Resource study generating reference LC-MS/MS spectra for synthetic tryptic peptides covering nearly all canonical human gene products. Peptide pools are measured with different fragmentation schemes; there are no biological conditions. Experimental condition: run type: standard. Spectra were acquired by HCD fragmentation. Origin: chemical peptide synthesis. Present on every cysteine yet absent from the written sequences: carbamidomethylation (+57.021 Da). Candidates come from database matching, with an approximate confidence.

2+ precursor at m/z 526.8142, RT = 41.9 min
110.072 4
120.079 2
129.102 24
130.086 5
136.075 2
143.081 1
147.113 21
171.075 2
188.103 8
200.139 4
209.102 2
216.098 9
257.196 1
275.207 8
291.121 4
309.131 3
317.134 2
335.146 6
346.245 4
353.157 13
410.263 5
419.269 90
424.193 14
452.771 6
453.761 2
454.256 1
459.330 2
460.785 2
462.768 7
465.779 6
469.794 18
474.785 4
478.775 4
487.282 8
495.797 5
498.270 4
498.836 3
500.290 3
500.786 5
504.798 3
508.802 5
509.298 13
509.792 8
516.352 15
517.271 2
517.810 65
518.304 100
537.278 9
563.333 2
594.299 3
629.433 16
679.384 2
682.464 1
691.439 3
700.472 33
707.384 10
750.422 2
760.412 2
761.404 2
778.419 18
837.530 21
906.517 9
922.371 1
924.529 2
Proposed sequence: NTHALGLAKK
Confidence: almost certain
Runners-up: n/a
Modified residues: none
Formula: C46H81N15O13
Calculated mass: 1051.6138 Da
Error: +0.0 ppm
Bond coverage: 9 of 9
Observed mass: 1051.614 Da
Annotation: p-NH3^2+ (518.304), y8^2+ (419.269), p-H2O^2+ (517.810), y7 (700.472), y1-H2O (129.102), y8 (837.530), y1 (147.113), y9^2+ (469.794), b8 (778.419), y6 (629.433), y5 (516.352), b4 (424.193), b3 (353.157), b7 (707.384), b2 (216.098), b5 (537.278), b9 (906.517), a2 (188.103), y2 (275.207), b3-H2O (335.146), y1-NH3 (130.086), y3 (346.245), immonium H (110.072), int. AK (200.139), b6 (594.299), int. HA (209.102), b9^2+ (453.761), b8-H2O (760.412), y9-H2O^2+ (460.785), a8 (750.422), a7 (679.384), y4 (459.330), y2-H2O (257.196)